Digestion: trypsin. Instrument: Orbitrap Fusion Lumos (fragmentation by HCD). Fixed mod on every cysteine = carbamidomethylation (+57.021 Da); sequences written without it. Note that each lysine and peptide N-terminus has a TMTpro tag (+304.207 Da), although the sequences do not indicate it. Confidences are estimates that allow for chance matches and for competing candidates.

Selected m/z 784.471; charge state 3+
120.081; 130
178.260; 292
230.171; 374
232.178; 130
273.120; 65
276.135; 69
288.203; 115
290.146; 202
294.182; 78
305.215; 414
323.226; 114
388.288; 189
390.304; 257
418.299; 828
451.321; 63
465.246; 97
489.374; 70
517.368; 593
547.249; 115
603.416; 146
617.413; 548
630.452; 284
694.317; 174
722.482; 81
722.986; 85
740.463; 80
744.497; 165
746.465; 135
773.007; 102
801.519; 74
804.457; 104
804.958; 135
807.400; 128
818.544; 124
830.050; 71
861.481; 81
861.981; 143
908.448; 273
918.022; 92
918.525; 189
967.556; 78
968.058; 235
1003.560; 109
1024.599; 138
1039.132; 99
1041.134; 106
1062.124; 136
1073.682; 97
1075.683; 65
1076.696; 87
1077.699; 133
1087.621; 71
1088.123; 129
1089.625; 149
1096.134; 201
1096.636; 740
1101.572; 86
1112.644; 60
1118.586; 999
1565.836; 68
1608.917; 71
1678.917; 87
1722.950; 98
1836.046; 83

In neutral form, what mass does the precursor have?
In daltons, 2350.391, from (m/z − 1.00728) × 3.

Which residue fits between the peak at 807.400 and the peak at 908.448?
Gap: 101.048 | Match: threonine (T) | Residue mass: 101.048

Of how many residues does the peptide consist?
Peptide length = 15 residues.

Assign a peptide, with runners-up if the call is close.
LVINGKPITIFQERD
Est. probability: 99%

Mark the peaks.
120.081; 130 immonium F
178.260; 292 n/a
230.171; 374 n/a
232.178; 130 n/a
273.120; 65 y2-NH3
276.135; 69 internal FQ
288.203; 115 n/a
290.146; 202 y2
294.182; 78 n/a
305.215; 414 cleaved tag
323.226; 114 n/a
388.288; 189 n/a
390.304; 257 a1
418.299; 828 b1
451.321; 63 n/a
465.246; 97 n/a
489.374; 70 a2
517.368; 593 b2
547.249; 115 y4
603.416; 146 n/a
617.413; 548 b6++
630.452; 284 b3
694.317; 174 y5
722.482; 81 b8++
722.986; 85 b8++ isotope
740.463; 80 n/a
744.497; 165 b4
746.465; 135 n/a
773.007; 102 b9++
801.519; 74 b5
804.457; 104 y11++
804.958; 135 y11++ isotope
807.400; 128 y6
818.544; 124 n/a
830.050; 71 n/a
861.481; 81 y12++
861.981; 143 y12++ isotope
908.448; 273 y7
918.022; 92 y13++
918.525; 189 y13++ isotope
967.556; 78 y14++
968.058; 235 n/a
1003.560; 109 n/a
1024.599; 138 n/a
1039.132; 99 n/a
1041.134; 106 n/a
1062.124; 136 n/a
1073.682; 97 n/a
1075.683; 65 n/a
1076.696; 87 n/a
1077.699; 133 n/a
1087.621; 71 n/a
1088.123; 129 n/a
1089.625; 149 n/a
1096.134; 201 n/a
1096.636; 740 n/a
1101.572; 86 n/a
1112.644; 60 n/a
1118.586; 999 y9
1565.836; 68 n/a
1608.917; 71 n/a
1678.917; 87 n/a
1722.950; 98 n/a
1836.046; 83 n/a

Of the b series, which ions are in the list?
b1, b2, b3, b4, b5, b6, b8 and b9.

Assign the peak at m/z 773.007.
Peak m/z 773.007 -> b9++: the first 9 residues (LVINGKPIT), charge 2+.